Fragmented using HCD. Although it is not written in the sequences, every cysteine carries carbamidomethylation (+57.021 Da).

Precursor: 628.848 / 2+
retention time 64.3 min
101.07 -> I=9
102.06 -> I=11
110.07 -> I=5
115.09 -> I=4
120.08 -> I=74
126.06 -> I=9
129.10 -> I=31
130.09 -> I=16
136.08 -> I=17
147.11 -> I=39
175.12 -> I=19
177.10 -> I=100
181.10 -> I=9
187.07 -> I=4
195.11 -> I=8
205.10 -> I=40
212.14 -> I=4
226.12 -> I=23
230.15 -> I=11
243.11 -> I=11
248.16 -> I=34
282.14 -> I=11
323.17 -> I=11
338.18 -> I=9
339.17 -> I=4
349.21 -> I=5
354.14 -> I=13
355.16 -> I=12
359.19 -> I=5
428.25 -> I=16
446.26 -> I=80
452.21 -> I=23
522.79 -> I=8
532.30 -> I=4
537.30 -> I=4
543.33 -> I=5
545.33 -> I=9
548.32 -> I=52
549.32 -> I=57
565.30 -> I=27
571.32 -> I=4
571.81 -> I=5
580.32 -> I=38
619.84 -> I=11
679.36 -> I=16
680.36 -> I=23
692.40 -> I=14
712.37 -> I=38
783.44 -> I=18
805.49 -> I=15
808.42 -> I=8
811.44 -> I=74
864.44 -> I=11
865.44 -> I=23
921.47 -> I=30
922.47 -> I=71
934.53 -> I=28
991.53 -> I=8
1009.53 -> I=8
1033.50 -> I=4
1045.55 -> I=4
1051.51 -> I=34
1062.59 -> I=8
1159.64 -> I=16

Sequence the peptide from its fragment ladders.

The precursor m/z of 628.848 at charge 2+ translates to a neutral mass of 1255.681 Da.

y ladder from the C-terminus, baseline water + proton = 19.018:
y1 147.11: +128.09 = K
y2 248.16: +101.05 = T
y3 349.21: +101.05 = T
y4 446.26: +97.05 = P
y5 545.33: +99.07 = V
y6 692.40: +147.07 = F
y7 805.49: +113.09 = L/I
y8 934.53: +129.04 = E
y9 1062.59: +128.06 = Q
y10 1159.64: +97.05 = P
Gap between the last y ion and the whole peptide (MH+): 97.05 = P

Here is the b series, read from the N-terminus and starting from a proton (1.007):
b2 195.11: +194.10 = possibly P + P
b3 323.17: +128.06 = Q
b4 452.21: +129.04 = E
b5 565.30: +113.09 = L/I
b6 712.37: +147.07 = F
b7 811.44: +99.07 = V
b9 1009.53: +198.09 = a gap, perhaps P + T
Last b -> MH+ - H2O (whole peptide): 229.15 = a gap, perhaps K + T

The peptide assignment is PPQEIFVPTTK, for which the calculated mass is 1255.681 Da. Caveat: nothing in these steps tells L from I.

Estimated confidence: secure
What each peak is:
- 101.07: Imm-Q
- 102.06: Imm-E
- 120.08: Imm-F
- 129.10: y1-H2O
- 130.09: y1-NH3
- 147.11: y1
- 177.10: b2-H2O
- 195.11: b2
- 226.12: internal PQ
- 230.15: y2-H2O
- 248.16: y2
- 323.17: b3
- 349.21: y3
- 355.16: internal PQE
- 428.25: y4-H2O
- 446.26: y4
- 452.21: b4
- 522.79: y9-H2O²⁺
- 537.30: a5
- 545.33: y5
- 565.30: b5
- 571.32: y10-H2O²⁺
- 571.81: y10-NH3²⁺
- 580.32: y10²⁺
- 619.84: p-H2O²⁺
- 692.40: y6
- 712.37: b6
- 783.44: a7
- 805.49: y7
- 811.44: b7
- 934.53: y8
- 991.53: b9-H2O
- 1009.53: b9
- 1045.55: y9-NH3
- 1062.59: y9
- 1159.64: y10